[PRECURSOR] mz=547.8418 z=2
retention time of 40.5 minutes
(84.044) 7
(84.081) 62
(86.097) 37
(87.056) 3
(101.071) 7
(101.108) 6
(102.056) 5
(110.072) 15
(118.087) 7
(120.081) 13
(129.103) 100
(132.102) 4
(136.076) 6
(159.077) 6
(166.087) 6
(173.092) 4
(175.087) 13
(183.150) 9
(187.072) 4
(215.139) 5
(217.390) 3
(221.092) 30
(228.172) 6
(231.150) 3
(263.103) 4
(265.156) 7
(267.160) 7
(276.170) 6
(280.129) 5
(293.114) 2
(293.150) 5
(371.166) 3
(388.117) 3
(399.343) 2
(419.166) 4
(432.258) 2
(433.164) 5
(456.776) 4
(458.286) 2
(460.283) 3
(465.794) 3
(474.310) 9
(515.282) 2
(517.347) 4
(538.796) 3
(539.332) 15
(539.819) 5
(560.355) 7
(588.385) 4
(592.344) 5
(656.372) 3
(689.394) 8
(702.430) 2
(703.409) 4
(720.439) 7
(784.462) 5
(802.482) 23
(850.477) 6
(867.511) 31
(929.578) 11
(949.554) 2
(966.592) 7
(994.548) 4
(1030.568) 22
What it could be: {"KVFKKIANF": "confident"}
Explained intensity: 38% | Measured neutral mass: 1093.669 Da | Order not fixed by the main ion series: K5-A7
Peak assignments:
mz,ion
84.081,imm. K-17
86.097,imm. L/I
867.511,y7
539.332,parent-17^2
120.081,imm. F
929.578,b8
966.592,y8
720.439,y6
228.172,b2
850.477,y7-17
166.087,y1
101.108,a1
280.129,y2
592.344,y5
703.409,y6-17
517.347,internal FKKI
263.103,y2-17
87.056,imm. N
949.554,y8-17

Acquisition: The biological source of the sample is Homo sapiens. Experimental condition: extract: MHC class I immunoprecipitated peptides. A protease was not used on the sample before the peptides were measured. MS instrument: orbitrap.